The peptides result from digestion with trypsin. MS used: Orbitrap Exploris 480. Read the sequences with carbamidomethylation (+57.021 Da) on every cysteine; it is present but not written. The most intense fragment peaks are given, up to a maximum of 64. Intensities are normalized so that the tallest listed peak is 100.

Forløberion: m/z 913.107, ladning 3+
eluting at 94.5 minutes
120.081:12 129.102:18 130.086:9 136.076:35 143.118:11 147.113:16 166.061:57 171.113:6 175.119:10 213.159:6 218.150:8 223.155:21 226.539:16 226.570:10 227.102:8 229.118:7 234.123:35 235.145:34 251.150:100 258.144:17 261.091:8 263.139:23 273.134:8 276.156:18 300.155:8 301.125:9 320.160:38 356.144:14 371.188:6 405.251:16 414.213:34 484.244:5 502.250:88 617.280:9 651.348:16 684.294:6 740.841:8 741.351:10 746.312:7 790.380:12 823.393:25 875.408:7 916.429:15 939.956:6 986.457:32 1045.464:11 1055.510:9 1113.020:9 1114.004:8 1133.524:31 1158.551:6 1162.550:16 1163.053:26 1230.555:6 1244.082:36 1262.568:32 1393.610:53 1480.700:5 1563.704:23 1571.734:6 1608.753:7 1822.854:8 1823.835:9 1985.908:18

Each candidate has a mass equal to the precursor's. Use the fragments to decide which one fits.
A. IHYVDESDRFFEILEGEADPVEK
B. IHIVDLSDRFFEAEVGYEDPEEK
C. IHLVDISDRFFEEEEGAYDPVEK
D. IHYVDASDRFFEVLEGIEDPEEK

D, which is IHYVDASDRFFEVLEGIEDPEEK. Tally of matched b and y ions: 10 for A, 7 for B, 5 for C and 18 for D.

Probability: 99%
Ion assignments: b2 at 251.150 | y4 at 502.250 | y21(2+) at 1244.082 | Y immonium at 136.076 | b3 at 414.213 | y20(2+) isotope at 1163.053 | a2 at 223.155 | y1-18 at 129.102 | y2 at 276.156 | y2-18 at 258.144 | y20(2+) at 1162.550 | y1 at 147.113 | y8 at 916.429 | int(PEE) at 356.144 | b13(2+) at 790.380 | F immonium at 120.081 | int(GI-28) at 143.118 | y9 at 1045.464 | y19(2+) at 1113.020 | y1-17 at 130.086 | y18(2+) at 1055.510 | y5 at 617.280 | int(LEG) at 300.155 | int(PE) at 227.102 | b12(2+) at 740.841 | y22(3+) at 875.408 | int(EV) at 229.118 | y6 at 746.312 | y10 at 1158.551 | int(VL) at 213.159 | int(GI) at 171.113 | b16(2+) at 939.956 | b12 at 1480.700 | y4-18 at 484.244
Apparently also in the isolation window: YVGIMEFYGDTEFVR, charge 2, m/z 913.43; its peaks: y1 at 175.119 | b2 at 263.139 | b3 at 320.160 | y5 at 651.348 | y7 at 823.393 | y8 at 986.457 | y9 at 1133.524 | y10 at 1262.568 | y11 at 1393.610 | y13 at 1563.704